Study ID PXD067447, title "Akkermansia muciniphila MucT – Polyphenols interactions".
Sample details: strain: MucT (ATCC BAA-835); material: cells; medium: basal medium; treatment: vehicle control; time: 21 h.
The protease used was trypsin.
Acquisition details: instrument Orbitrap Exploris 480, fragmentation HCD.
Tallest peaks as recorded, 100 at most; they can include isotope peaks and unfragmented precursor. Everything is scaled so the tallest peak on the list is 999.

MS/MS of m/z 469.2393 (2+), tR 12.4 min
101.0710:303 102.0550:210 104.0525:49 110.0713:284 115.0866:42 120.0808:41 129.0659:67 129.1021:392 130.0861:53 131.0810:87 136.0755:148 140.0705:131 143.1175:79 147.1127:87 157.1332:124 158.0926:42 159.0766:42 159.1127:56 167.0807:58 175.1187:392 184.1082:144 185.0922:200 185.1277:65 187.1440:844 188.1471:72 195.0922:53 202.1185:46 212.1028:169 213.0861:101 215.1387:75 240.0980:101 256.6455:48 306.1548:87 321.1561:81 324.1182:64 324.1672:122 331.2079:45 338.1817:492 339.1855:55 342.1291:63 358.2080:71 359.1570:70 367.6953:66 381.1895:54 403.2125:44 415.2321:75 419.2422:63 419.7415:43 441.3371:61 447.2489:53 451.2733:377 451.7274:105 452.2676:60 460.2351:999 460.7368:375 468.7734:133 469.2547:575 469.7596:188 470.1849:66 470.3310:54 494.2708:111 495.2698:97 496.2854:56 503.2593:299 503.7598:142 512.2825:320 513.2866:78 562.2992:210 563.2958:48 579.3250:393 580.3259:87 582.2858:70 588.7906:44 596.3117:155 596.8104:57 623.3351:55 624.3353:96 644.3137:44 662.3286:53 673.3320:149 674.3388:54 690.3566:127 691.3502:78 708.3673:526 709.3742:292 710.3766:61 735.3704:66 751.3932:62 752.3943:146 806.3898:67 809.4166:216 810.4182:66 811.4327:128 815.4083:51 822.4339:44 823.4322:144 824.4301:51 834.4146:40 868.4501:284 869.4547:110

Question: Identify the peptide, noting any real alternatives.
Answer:
1. QTEQLYR - 99%

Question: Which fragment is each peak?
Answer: parent-18^2 460.2351 | y5 708.3673 | y2 338.1817 | y4 579.3250 | y1 175.1187 | parent-18^2+i 460.7368 | a1 101.0710 | y5+i 709.3742 | y6 809.4166 | y4-17 562.2992 | imm E 102.0550 | b2-18 212.1028 | imm Y 136.0755 | y5-18 690.3566 | b2-17 213.0861 | y4+i 580.3259 | y2-17 321.1561 | b3 359.1570 | b5-18 582.2858 | y6+i 810.4182 | b3-17 342.1291 | y5+2i 710.3766 | y2+i 339.1855 | a2 202.1185 | y1-17 158.0926
Likely co-fragmented peptide: TISVHGPTTPGPNK (3+, m/z 469.25): y1 147.1127 | b2 215.1387 | y3 358.2080 | y4 415.2321 | y5 512.2825 | y8 811.4327 | y9 868.4501